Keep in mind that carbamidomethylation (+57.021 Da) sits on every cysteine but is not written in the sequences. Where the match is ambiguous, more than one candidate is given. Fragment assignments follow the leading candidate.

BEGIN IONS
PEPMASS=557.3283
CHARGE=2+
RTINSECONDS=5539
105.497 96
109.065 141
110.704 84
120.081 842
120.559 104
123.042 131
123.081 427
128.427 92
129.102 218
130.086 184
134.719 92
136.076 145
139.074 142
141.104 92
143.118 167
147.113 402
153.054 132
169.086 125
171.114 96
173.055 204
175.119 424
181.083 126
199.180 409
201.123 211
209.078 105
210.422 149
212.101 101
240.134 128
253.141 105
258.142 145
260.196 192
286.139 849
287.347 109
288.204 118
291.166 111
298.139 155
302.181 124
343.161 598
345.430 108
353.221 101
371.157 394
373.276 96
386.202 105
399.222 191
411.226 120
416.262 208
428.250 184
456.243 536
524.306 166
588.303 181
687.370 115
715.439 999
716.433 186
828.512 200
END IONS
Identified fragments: {"147.11": "y(1) +K", "260.20": "y(2) +L", "373.28": "y(3) +L", "715.44": "y(7)", "828.51": "y(8) +I", "173.06": "b(2) +GD", "286.14": "b(3) +L", "399.22": "b(4) +I", "456.24": "b(5) +G", "129.10": "y(1)-H2O", "130.09": "y(1)-NH3", "258.14": "a(3)", "428.25": "a(5)", "343.16": "internal GGLD"}
Candidates, best first:
1) GDLIGGLDLLK (50%)
2) GDLIGGLDILK (50%)
Observed mass: 1112.642 Da

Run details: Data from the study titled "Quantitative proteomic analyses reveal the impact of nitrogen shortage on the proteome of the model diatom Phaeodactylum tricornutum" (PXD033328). Source species: Phaeodactylum tricornutum. Recorded for this sample: strain: Pt1 CCMP2561; material: cells; time: 7 days. Protease: trypsin. Mass spectrometer: Q Exactive HF. Fragmentation method: HCD.